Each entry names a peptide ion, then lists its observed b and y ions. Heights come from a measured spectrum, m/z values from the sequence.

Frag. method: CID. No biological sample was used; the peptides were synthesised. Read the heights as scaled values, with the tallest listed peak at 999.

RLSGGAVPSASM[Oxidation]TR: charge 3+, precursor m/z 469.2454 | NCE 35
175.119 = 34 (y1)
179.116 = 4 (b3 2+)
212.105 = 4 (y3 2+)
236.137 = 4 (b5 2+)
270.192 = 6 (b2)
271.656 = 16 (b6 2+)
276.167 = 30 (y2)
291.139 = 3 (y5 2+)
321.190 = 305 (b7 2+)
334.655 = 8 (y6 2+)
357.224 = 25 (b3)
383.182 = 999 (y7 2+)
413.233 = 34 (b9 2+)
414.246 = 23 (b4)
423.202 = 29 (y3)
432.716 = 34 (y8 2+)
448.751 = 113 (b10 2+)
471.267 = 2 (b5)
492.267 = 27 (b11 2+)
510.234 = 64 (y4)
525.256 = 31 (y11 2+)
542.305 = 205 (b6)
565.785 = 67 (b12 2+)
568.772 = 9 (y12 2+)
581.271 = 33 (y5)
616.309 = 138 (b13 2+)
625.314 = 22 (y13 2+)
641.373 = 812 (b7)
668.303 = 34 (y6)
738.426 = 3 (b8)
765.356 = 229 (y7)
864.424 = 3 (y8)
983.527 = 1 (b11)

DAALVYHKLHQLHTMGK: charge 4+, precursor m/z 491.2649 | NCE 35
147.113 = 14 (y1)
187.071 = 652 (b2)
204.134 = 17 (y2)
218.615 = 15 (y4 2+)
229.460 = 8 (y6 3+)
258.108 = 357 (b3)
272.146 = 25 (y7 3+)
287.144 = 35 (y5 2+)
300.164 = 10 (b8 3+)
317.832 = 10 (y8 3+)
335.175 = 24 (y3)
355.527 = 47 (y9 3+)
371.193 = 166 (b4)
383.545 = 12 (b10 3+)
385.695 = 52 (b7 2+)
398.225 = 95 (y10 3+)
426.231 = 36 (b11 3+)
436.222 = 83 (y4)
443.912 = 135 (y11 3+)
449.743 = 20 (b8 2+)
463.926 = 47 (b12 3+)
470.261 = 123 (b5)
476.245 = 138 (y8 2+)
498.266 = 373 (y12 3+)
506.285 = 19 (b9 2+)
509.612 = 58 (b13 3+)
532.787 = 148 (y9 2+)
543.295 = 32 (b14 3+)
573.281 = 60 (y5)
586.975 = 999 (b15 3+)
605.982 = 90 (b16 3+)
633.324 = 12 (b6)
638.844 = 52 (b11 2+)
665.364 = 176 (y11 2+)
686.365 = 43 (y6)
695.385 = 21 (b12 2+)
746.896 = 281 (y12 2+)
763.915 = 17 (b13 2+)
770.383 = 15 (b7)
796.430 = 164 (y13 2+)
814.424 = 31 (y7)
814.439 = 31 (b14 2+)
852.972 = 1 (y14 2+)
888.491 = 1 (y15 2+)
898.478 = 7 (b8)
951.483 = 4 (y8)
1064.567 = 1 (y9)

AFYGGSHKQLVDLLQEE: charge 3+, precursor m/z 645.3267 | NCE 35
219.113 = 11 (b2)
277.103 = 58 (y2)
382.176 = 5 (b3)
405.162 = 33 (y3)
439.198 = 3 (b4)
488.735 = 4 (b9 2+)
496.219 = 4 (b5)
518.246 = 18 (y4)
545.277 = 14 (b10 2+)
583.251 = 3 (b6)
594.812 = 72 (b11 2+)
607.835 = 4 (y10 2+)
631.330 = 15 (y5)
652.325 = 14 (b12 2+)
676.364 = 1 (y11 2+)
708.867 = 87 (b13 2+)
720.310 = 13 (b7)
746.357 = 21 (y6)
748.391 = 7 (y13 2+)
765.409 = 176 (b14 2+)
776.902 = 28 (y14 2+)
829.438 = 999 (b15 2+)
845.425 = 6 (y7)
848.405 = 1 (b8)
858.434 = 149 (y15 2+)
893.960 = 348 (b16 2+)
931.968 = 4 (y16 2+)
958.509 = 2 (y8)
976.464 = 1 (b9)
1086.568 = 1 (y9)
1089.548 = 1 (b10)
1188.616 = 2 (b11)
1303.643 = 1 (b12)
1416.727 = 1 (b13)
1529.811 = 1 (b14)